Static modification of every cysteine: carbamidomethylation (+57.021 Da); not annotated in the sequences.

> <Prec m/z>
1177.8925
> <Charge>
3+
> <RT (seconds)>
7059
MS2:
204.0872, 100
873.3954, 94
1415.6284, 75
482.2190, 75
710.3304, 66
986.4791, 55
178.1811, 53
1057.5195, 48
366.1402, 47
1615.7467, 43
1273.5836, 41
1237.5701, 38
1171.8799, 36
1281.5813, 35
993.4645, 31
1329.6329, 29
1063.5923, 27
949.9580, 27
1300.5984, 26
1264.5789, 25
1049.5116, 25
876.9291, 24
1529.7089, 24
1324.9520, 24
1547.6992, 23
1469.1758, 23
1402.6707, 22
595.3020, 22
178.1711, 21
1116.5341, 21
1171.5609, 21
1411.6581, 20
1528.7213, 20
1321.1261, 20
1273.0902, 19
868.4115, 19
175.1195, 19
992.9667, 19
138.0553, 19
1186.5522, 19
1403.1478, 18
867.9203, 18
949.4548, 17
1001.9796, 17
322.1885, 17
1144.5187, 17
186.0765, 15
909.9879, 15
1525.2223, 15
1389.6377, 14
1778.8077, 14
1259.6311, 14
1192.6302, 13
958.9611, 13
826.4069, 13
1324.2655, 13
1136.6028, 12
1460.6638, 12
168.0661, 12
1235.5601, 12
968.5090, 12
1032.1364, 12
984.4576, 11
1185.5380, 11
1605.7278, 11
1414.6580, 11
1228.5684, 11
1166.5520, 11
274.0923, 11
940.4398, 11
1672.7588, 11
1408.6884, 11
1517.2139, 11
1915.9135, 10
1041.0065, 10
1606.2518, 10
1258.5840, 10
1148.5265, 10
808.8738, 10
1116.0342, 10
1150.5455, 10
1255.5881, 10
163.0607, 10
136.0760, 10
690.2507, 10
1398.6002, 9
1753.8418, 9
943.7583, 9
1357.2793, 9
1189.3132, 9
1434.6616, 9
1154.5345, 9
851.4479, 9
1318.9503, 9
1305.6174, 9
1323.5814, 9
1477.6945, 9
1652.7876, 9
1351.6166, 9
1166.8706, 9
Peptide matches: unidentified

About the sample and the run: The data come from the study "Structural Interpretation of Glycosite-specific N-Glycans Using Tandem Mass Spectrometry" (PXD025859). The sample: organism: Mus musculus; material: brain; treatment: untreated; extract: MAX glycopeptide enrichment. Digestion: trypsin. For these measurements the instrument was Orbitrap Fusion Lumos and fragmentation was done by HCD.